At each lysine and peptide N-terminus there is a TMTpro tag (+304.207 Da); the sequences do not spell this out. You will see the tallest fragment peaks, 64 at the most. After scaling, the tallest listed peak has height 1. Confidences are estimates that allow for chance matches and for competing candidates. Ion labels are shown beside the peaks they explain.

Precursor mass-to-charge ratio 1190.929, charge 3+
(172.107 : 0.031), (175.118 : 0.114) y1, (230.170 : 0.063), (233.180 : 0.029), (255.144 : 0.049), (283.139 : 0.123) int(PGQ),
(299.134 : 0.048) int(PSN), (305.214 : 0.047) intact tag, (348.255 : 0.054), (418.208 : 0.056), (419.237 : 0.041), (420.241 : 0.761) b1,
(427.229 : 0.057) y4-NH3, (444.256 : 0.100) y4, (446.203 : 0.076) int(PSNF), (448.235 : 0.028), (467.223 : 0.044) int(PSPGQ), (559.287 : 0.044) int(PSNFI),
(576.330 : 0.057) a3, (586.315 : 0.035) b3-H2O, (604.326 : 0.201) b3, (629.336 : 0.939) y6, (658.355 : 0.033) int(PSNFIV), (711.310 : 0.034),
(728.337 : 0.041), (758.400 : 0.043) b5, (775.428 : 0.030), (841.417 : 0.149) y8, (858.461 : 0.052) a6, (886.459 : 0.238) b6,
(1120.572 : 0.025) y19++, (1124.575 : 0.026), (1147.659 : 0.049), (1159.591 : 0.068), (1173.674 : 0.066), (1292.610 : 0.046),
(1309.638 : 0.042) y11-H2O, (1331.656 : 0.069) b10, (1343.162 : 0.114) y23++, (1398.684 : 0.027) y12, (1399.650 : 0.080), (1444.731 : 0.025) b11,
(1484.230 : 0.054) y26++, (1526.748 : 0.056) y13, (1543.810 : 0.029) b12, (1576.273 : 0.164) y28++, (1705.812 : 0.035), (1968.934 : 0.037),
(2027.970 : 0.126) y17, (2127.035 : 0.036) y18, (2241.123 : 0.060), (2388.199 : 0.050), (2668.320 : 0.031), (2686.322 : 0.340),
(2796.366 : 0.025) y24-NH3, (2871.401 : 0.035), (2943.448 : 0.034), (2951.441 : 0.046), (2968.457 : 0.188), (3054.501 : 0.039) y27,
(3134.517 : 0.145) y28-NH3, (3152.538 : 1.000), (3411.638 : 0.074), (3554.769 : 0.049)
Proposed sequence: DPSPGQPSNFIVPFQEQAW(+15.99)QRPDGQPATR
How sure: likely
Measured neutral mass: 3569.765 Da

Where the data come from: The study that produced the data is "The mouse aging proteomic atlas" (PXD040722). The origin of the sample is Mus musculus. Proteomic atlas of aging across eight mouse tissues (aorta, brain, heart, kidney, liver, lung, gastrocnemius muscle, abdominal skin) from male mice aged 6, 15, 24 and 30 months, with 4 biological replicates per age. Whole-tissue lysates and, for five tissues, a low-soluble protein-enriched fraction were analysed with TMT16plex labelling, so each multiplexed run combines all ages. Experimental condition: strain: C57BL/6J; genotype: wild type; mixed in run: ages 6, 15, 24 and 30 months. Proteins were cut into peptides with trypsin. Acquired on Orbitrap Fusion Lumos.